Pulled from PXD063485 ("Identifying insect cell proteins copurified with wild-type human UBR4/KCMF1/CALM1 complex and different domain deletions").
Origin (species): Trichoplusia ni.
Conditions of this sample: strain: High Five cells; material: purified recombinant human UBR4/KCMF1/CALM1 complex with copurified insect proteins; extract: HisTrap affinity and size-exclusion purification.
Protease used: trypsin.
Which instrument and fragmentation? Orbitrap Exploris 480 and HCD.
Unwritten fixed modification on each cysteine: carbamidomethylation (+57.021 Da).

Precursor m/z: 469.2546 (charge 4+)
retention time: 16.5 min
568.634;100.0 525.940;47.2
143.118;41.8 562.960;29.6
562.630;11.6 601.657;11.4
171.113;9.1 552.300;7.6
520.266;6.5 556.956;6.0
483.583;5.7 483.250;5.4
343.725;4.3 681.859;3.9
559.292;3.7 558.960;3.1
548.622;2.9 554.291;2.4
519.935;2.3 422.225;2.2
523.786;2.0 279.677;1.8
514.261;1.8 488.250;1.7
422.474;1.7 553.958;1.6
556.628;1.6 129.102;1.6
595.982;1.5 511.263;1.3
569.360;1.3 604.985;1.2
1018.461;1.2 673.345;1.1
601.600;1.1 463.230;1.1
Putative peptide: AVQGRGTTGGSTDRGRLGK [90%]
PTMs: none; Chemical formula: C74H132N30O27; Bond coverage: 7 of 18; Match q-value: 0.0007
Fragment assignments:
  129.102 y1-H2O
  143.118 a2
  171.113 b2
  343.725 y6++
  519.935 b16+++
  523.786 y10++
  552.300 y11++
  568.634 y17+++
  601.657 y18+++
  673.345 y14-NH3++
  681.859 y14++